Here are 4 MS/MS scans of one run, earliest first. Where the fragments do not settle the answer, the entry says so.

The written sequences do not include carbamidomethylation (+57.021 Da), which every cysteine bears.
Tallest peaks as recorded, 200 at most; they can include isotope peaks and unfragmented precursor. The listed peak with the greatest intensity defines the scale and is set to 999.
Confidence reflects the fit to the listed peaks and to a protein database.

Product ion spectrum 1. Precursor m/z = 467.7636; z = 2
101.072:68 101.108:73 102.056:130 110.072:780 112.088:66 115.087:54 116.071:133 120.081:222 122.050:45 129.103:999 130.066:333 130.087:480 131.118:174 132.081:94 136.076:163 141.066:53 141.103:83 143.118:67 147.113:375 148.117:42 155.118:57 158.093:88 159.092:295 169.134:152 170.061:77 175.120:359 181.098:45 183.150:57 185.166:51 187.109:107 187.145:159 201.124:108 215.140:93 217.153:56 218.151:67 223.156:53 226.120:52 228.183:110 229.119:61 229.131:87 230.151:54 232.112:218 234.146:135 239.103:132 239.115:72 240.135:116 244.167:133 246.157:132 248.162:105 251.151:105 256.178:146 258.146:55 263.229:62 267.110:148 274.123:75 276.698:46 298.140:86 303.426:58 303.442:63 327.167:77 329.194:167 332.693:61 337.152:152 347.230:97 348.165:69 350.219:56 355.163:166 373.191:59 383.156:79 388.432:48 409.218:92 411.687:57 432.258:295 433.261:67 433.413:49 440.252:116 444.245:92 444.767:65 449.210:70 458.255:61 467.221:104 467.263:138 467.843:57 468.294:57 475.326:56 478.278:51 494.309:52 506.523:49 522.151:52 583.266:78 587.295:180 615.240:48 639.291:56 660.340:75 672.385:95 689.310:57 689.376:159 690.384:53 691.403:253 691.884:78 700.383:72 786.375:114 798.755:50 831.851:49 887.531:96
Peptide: TKVEEISK at M+1 (confidence 50%)
Observed mass: 933.513 Da (M+1 peak)
Peak labels:
mz,ion
101.108,Imm-K
102.056,Imm-E
129.103,y1-H2O
130.087,y1-NH3
147.113,y1
148.117,y1 M+1
230.151,b2
234.146,y2
347.230,y3
440.252,b4-H2O
458.255,b4
587.295,b5
700.383,b6

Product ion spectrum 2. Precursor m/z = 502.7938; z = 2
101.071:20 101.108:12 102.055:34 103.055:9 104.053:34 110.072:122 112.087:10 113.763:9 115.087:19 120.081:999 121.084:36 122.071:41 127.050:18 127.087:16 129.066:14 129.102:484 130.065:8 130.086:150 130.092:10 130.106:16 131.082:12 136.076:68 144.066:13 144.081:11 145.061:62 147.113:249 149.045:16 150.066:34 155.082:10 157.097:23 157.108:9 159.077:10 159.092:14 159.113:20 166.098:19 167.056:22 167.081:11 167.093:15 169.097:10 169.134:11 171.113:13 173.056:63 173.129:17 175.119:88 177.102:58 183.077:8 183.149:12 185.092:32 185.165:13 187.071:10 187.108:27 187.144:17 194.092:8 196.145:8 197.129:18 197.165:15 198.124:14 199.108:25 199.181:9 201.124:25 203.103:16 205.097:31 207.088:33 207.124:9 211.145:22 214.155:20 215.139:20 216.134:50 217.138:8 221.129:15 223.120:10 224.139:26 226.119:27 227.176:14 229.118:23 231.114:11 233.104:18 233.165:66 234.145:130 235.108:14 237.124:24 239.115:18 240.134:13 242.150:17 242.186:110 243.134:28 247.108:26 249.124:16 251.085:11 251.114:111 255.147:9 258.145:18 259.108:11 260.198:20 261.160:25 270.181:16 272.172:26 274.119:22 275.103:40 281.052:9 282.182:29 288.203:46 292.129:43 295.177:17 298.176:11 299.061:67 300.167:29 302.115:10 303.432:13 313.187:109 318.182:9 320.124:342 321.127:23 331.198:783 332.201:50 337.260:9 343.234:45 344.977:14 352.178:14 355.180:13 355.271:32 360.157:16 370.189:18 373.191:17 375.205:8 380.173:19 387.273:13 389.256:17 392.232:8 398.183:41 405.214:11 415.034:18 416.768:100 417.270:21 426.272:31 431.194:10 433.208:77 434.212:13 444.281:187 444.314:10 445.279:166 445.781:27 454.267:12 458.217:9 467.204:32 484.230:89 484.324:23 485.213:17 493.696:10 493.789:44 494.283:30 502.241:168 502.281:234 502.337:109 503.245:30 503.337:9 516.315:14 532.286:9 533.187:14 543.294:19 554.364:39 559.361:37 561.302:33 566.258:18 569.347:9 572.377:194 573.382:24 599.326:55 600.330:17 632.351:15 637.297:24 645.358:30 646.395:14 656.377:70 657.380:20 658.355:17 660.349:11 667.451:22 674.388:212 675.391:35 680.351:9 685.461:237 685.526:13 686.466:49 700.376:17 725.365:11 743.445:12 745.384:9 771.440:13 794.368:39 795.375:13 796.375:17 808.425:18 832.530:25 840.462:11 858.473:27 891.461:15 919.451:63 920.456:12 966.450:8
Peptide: DGFLKIPSK (confidence 99%)
Theoretical neutral mass: 1003.5702 Da; Mass error: +2.8 ppm; Explained intensity: 65%; Bond coverage: 8 of 8; Protein's organism: Bos taurus; Observed mass: 1003.573 Da
Peak labels:
mz,ion
101.108,Imm-K
120.081,Imm-F
121.084,Imm-F M+1
129.102,y1-H2O
130.086,y1-NH3
145.061,a2
147.113,y1
157.097,int(PS-CO)
167.081,int(PS-H2O)
173.056,b2
177.102,int(GF-CO)
183.149,int(IP-CO)
185.092,int(PS)
205.097,int(GF)
211.145,int(IP)
216.134,y2-H2O
217.138,y2-H2O M+1
233.165,int(FL-CO)
234.145,y2
242.186,int(LK)
261.160,int(FL)
292.129,a3
298.176,int(IPS)
302.115,b3-H2O
313.187,y3-H2O
318.182,int(GFL)
320.124,b3
321.127,b3 M+1
331.198,y3
332.201,y3 M+1
343.234,y6²⁺
355.271,int(LKI)
389.256,int(FLK)
405.214,a4
416.768,y7²⁺
417.270,y7²⁺ M+1
426.272,y4-H2O
433.208,b4
434.212,b4 M+1
444.281,y4
445.279,y8²⁺
445.781,y8²⁺ M+1
493.789,prec-H2O²⁺
494.283,prec-NH3²⁺
502.337,int(FLKI)
503.337,int(FLKI) M+1
543.294,b5-H2O
554.364,y5-H2O
561.302,b5
572.377,y5
573.382,y5 M+1
646.395,a6
656.377,b6-H2O
657.380,b6-H2O M+1
667.451,y6-H2O
674.388,b6
675.391,b6 M+1
685.461,y6
686.466,y6 M+1
743.445,a7
771.440,b7
832.530,y7
840.462,b8-H2O
858.473,b8

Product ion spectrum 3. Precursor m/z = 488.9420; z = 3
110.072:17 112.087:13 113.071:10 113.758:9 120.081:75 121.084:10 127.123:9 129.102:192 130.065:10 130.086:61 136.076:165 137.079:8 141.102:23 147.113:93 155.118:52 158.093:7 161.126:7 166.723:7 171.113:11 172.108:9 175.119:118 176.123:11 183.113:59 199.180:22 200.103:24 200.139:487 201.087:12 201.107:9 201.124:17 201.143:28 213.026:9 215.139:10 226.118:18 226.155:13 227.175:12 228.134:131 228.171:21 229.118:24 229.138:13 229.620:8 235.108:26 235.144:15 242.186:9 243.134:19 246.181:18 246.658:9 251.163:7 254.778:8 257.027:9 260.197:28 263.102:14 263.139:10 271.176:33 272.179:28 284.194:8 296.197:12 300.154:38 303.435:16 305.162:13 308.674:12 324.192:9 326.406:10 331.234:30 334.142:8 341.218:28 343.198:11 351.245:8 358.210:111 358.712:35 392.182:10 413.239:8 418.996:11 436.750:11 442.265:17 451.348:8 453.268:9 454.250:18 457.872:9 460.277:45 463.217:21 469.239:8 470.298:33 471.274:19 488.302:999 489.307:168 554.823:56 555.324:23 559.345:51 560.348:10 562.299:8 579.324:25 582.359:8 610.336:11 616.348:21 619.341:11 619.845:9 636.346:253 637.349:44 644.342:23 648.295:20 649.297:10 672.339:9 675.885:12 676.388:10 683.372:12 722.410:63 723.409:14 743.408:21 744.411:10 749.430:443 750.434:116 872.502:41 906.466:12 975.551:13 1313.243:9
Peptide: VKDFAT[Dehydrated]VYVEAIK (confidence 75%); else VKD[Dehydrated]FATVYVEAIK (confidence 5%)
Protein's organism: Bos taurus; Observed mass: 1463.804 Da
Peak labels under the best match:
mz,ion
120.081,Imm-F
121.084,Imm-F M+1
129.102,y1-H2O
130.086,y1-NH3
136.076,Imm-Y
137.079,Imm-Y M+1
147.113,y1
228.171,b2
242.186,y2-H2O
260.197,y2
300.154,int(VEA)
331.234,y3
334.142,int(DFA)
343.198,b3
392.182,int(YVE)
413.239,int(VEAI)
442.265,y4-H2O
460.277,y4
463.217,int(YVEA)
559.345,y5
560.348,y5 M+1
616.348,a6
644.342,b6
683.372,y12²⁺
722.410,y6
723.409,y6 M+1
743.408,b7
744.411,b7 M+1
906.466,b8
975.551,y9

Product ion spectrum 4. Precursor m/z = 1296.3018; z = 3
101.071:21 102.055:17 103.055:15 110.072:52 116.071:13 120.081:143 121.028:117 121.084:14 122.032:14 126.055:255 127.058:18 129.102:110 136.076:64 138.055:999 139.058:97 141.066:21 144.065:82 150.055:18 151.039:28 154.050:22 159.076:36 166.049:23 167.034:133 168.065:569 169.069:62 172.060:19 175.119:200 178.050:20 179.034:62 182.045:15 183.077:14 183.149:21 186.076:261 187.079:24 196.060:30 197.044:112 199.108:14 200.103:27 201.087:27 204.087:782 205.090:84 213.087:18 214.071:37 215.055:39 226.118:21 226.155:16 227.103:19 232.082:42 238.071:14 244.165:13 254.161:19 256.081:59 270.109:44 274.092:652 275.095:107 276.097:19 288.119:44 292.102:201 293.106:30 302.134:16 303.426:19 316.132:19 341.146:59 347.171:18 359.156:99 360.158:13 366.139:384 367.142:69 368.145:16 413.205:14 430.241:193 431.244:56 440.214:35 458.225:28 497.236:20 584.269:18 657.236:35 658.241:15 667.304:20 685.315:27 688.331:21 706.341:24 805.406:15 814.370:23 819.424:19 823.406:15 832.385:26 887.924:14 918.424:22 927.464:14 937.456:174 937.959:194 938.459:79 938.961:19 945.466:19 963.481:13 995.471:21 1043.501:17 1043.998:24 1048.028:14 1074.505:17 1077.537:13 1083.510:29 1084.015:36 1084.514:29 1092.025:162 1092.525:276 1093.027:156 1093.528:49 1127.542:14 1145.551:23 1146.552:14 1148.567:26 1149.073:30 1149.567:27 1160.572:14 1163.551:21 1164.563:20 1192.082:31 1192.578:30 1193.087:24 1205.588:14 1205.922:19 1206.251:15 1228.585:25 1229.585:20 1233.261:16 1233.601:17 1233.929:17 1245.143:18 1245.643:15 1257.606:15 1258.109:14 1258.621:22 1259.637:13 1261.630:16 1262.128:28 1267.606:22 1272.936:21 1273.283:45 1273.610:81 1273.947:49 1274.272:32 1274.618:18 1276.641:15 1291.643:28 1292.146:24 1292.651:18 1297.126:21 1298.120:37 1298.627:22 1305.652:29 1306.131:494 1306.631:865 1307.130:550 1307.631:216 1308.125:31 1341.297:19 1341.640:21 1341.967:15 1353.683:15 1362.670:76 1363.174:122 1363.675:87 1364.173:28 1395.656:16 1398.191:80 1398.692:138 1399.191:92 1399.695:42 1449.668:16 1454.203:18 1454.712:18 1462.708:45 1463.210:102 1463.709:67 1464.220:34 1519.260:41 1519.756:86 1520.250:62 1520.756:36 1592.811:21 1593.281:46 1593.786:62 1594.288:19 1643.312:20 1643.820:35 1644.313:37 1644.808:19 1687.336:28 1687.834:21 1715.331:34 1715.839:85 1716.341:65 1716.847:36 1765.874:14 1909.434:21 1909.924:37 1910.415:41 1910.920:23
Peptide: no peptide assigned
Observed mass: 3885.884 Da

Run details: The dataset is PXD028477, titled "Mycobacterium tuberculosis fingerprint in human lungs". Species listed for the study: Homo sapiens and Mycobacterium tuberculosis H37Rv. Experimental condition: material: exhaled breath condensate; extract: total protein, trypsin digest. Proteolysis: trypsin. The data come from Q Exactive HF-X.